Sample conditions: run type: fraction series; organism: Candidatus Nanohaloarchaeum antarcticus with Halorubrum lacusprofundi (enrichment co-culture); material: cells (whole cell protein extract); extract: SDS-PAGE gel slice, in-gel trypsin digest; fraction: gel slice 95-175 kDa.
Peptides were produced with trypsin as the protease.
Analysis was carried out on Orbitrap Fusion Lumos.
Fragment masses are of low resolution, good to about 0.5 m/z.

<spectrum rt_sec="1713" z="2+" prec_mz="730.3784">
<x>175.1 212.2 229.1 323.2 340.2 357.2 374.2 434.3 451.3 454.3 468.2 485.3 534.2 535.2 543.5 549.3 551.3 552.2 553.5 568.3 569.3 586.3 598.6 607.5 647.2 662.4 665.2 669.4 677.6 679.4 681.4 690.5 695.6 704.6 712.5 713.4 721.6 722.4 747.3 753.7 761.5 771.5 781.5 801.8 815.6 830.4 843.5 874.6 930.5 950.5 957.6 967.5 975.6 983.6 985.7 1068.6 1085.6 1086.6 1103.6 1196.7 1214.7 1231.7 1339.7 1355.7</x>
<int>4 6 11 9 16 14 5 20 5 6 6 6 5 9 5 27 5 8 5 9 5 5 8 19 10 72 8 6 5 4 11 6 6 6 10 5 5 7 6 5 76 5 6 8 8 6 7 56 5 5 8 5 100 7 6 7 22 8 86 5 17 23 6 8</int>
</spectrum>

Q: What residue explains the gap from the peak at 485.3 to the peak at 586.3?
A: The spacing comes out at 101.0. That corresponds to threonine (T), residue mass 101.0.

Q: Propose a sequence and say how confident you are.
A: NNQQTLVLDTTGR (confident)

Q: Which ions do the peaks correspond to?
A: y(1) (175.1), b(2)-NH3 (212.2), b(2) (229.1), b(3)-NH3 (340.2), b(3) (357.2), y(4) (434.3), b(4)-NH3 (468.2), b(4) (485.3), y(5) (549.3), b(5)-H2O (568.3), b(5) (586.3), y(11)-H2O++ (607.5), y(6) (662.4), b(6)-H2O (681.4), precursor-H2O++ (721.6), y(7) (761.5), b(7)-NH3 (781.5), y(8) (874.6), y(9)-H2O (957.6), y(9) (975.6), y(10)-H2O (1085.6), y(10) (1103.6), y(11)-NH3 (1214.7), y(11) (1231.7)